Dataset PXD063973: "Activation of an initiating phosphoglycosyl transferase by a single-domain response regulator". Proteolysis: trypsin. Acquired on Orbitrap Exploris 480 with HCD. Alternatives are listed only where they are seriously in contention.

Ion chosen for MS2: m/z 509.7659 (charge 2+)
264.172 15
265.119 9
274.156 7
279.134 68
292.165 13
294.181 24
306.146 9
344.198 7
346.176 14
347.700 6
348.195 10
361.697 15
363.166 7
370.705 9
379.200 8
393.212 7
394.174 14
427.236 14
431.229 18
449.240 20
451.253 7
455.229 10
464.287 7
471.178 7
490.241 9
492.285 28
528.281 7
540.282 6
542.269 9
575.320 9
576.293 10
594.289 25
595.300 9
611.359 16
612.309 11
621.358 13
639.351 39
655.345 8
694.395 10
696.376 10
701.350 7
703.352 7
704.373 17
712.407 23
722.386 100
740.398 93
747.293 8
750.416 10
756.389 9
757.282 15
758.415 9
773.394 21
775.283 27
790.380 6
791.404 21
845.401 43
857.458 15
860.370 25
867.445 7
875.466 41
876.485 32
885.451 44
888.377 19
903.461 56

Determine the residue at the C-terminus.
Residue: proline (P).

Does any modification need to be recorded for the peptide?
No modification to report.

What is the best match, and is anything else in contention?
  KYSLFTYP (confidence 98%)

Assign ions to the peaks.
279.134 -> y2 | 292.165 -> b2 | 379.200 -> b3 | 492.285 -> b4 | 639.351 -> b5 | 740.398 -> b6 | 370.705 -> b6 2+ | 903.461 -> b7 | 274.156 -> b2-H2O | 722.386 -> b6-H2O | 361.697 -> b6-H2O 2+ | 885.451 -> b7-H2O | 264.172 -> a2 | 464.287 -> a4 | 611.359 -> a5 | 712.407 -> a6 | 875.466 -> a7 | 265.119 -> internal TY | 348.195 -> internal SLF | 449.240 -> internal SLFT

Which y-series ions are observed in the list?
y2.

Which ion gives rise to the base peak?
m/z 722.386 is assigned as b6-H2O, that is, the first 6 residues (KYSLFT), charge 1+ after loss of water.